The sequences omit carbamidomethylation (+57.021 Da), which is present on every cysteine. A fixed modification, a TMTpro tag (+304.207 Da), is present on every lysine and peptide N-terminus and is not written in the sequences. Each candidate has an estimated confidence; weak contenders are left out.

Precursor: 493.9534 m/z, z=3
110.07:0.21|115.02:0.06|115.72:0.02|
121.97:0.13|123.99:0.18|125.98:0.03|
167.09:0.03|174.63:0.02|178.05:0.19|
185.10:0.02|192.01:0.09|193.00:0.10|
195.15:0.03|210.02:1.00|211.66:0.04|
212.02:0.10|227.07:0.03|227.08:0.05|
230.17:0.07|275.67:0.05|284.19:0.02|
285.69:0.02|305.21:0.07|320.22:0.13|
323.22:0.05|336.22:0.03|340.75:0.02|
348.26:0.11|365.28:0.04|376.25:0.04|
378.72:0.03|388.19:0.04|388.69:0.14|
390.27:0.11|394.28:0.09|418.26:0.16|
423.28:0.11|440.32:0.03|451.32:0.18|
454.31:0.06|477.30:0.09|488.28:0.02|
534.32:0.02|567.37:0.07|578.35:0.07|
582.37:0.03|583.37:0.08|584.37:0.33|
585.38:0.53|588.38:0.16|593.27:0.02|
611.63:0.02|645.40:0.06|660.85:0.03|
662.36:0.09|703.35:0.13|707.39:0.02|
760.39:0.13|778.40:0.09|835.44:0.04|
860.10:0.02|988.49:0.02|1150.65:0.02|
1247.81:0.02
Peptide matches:
1. ATTEQGHK [0.99]
Modifications: only the fixed ones | Error: +3.1 ppm | Intensity explained: 18% | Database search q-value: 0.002 | Protein: Pre-B-cell leukemia transcription factor-interacting protein 1 (Pbxip1, A2VD12) | Protein's organism: Rattus norvegicus | Order not shown by the fragments: none
Peak labels: 110.07: immonium H | 451.32: y1 | 588.38: y2 | 348.26: a1 | 477.30: b2 | 305.21: cleaved tag | 578.35: b3 | 645.40: y3 | 835.44: b5 | 376.25: b1 | 378.72: y4-NH3^2 | 707.39: b4

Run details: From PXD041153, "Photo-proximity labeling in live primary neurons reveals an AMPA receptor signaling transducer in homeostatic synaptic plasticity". The sample was taken from Rattus norvegicus. Proteins were subjected to digestion with trypsin. Spectra from Orbitrap Exploris 480. The peak lists were processed by MaxQuant, which moves fragments of known charge to their 1+ m/z.